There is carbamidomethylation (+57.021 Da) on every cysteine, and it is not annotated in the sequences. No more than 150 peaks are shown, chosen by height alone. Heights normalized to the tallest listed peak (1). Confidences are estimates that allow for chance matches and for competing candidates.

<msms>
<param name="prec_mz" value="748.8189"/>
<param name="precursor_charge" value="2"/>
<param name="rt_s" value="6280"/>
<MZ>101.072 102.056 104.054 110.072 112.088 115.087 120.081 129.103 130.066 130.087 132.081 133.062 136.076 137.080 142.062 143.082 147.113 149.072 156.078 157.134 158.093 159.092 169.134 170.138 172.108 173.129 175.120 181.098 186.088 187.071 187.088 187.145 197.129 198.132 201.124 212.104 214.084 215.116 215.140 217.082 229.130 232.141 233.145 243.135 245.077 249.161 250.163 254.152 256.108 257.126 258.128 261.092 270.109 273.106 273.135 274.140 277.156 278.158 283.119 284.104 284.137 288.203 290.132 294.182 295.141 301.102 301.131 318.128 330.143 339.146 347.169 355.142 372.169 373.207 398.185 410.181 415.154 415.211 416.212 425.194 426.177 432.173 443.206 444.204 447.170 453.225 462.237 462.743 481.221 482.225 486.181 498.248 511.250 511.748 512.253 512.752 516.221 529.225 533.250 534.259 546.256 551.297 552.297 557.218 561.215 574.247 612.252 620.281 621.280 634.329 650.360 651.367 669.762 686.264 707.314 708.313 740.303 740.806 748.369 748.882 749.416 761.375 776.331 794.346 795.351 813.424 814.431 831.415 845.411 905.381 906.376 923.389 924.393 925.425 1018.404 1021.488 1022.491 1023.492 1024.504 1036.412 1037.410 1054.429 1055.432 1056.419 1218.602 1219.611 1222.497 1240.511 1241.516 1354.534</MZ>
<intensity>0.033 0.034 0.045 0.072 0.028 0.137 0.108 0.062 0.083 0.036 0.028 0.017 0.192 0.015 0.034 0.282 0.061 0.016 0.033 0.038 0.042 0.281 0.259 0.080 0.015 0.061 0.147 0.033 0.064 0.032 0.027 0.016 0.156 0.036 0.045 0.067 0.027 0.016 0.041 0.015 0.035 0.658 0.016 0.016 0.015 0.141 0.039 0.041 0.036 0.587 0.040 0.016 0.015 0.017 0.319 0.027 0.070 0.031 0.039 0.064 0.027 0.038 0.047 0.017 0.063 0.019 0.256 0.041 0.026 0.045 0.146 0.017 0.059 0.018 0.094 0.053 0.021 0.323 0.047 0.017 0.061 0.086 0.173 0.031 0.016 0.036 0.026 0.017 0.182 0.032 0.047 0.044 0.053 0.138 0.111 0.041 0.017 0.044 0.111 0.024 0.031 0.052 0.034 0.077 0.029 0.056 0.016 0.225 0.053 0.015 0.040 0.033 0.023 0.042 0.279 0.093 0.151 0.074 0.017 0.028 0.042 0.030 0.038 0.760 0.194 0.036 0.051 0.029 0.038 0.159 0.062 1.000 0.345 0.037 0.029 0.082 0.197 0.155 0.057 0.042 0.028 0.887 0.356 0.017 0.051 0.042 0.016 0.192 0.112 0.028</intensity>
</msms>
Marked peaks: 102.056 = imm E, 104.054 = imm M, 112.088 = imm R-NH3, 115.087 = a2, 143.082 = b2, 158.093 = y1-NH3, 159.092 = imm W, 175.120 = y1, 186.088 = internal-AN, 215.116 = y2-NH3, 217.082 = internal-ES, 229.130 = a3, 232.141 = y2, 233.145 = y2 isotope, 257.126 = b3, 258.128 = b3 isotope, 261.092 = internal-ME, 273.135 = internal-NW-CO, 274.140 = internal-NW-CO isotope, 290.132 = internal-WM-CO, 301.131 = internal-NW, 318.128 = internal-WM, 330.143 = y3-NH3, 347.169 = y3, 372.169 = internal-ANW, 415.211 = a4, 416.212 = a4 isotope, 425.194 = b4-H2O, 426.177 = b4-NH3, 432.173 = internal-NWM, 443.206 = b4, 447.170 = internal-WME, 516.221 = y4-NH3, 533.250 = y4, 557.218 = b5-NH3, 561.215 = internal-NWME, 574.247 = b5, 620.281 = y5, 621.280 = y5 isotope, 686.264 = b6-NH3, 707.314 = y6, 708.313 = y6 isotope, 740.303 = p-NH3++, 740.806 = p-NH3++ isotope, 776.331 = y7-H2O, 794.346 = y7, 795.351 = y7 isotope, 905.381 = y8-H2O, 906.376 = y8-H2O isotope, 923.389 = y8, 924.393 = y8 isotope, 1036.412 = y9-H2O, 1037.410 = y9-H2O isotope, 1054.429 = y9, 1055.432 = y9 isotope, 1222.497 = y10-H2O, 1240.511 = y10, 1241.516 = y10 isotope
Interpretation: AANWMESSSWDGR
Confidence in the match: secure
Alternative assignments: none found
Modifications: none
Calculated monoisotopic mass: 1495.6150 Da
Share of listed intensity explained: 67%
Backbone bonds with an ion: 11 of 12
Protein's organism: Homo sapiens
Neutral mass: 1495.623 Da
Stretches of unproven order: none

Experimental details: Derived from Homo sapiens. Experimental condition: method: Q Exactive, LC-MS/MS. Acquired with HCD fragmentation.